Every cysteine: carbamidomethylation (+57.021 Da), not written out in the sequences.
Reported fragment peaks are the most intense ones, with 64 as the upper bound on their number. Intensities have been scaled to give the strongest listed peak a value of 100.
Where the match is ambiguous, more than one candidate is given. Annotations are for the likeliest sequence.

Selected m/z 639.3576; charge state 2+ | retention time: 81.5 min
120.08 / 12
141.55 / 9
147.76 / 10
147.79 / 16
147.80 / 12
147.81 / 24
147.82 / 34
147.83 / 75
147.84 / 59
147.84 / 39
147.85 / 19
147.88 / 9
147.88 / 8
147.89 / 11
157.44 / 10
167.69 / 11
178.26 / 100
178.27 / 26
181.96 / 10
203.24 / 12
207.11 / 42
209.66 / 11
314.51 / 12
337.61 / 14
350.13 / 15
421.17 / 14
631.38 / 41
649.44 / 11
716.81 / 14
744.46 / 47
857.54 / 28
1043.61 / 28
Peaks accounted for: 120.08 immonium F | 207.11 a2 | 350.13 b3 | 421.17 b4 | 631.38 y5 | 744.46 y6 | 857.54 y7 | 1043.61 y9
Peptide: SFDALLIELTR
Match confidence: 0.99
Mods: none; Calculated monoisotopic mass: 1276.7027 Da; Intensity explained: 29%; Observed mass: 1276.701 Da; Order not shown by the fragments: S1-F2, I7-R11

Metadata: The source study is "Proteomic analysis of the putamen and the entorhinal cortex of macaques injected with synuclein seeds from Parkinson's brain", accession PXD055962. Putamen and entorhinal cortex patches lysed in RIPA; 5 µg protein short SDS-PAGE, in-gel trypsin digestion, peptide extraction; label-free LC-MS/MS on Orbitrap Fusion Lumos. The sample was digested using trypsin. Acquisition details: instrument Orbitrap Fusion Lumos, fragmentation HCD.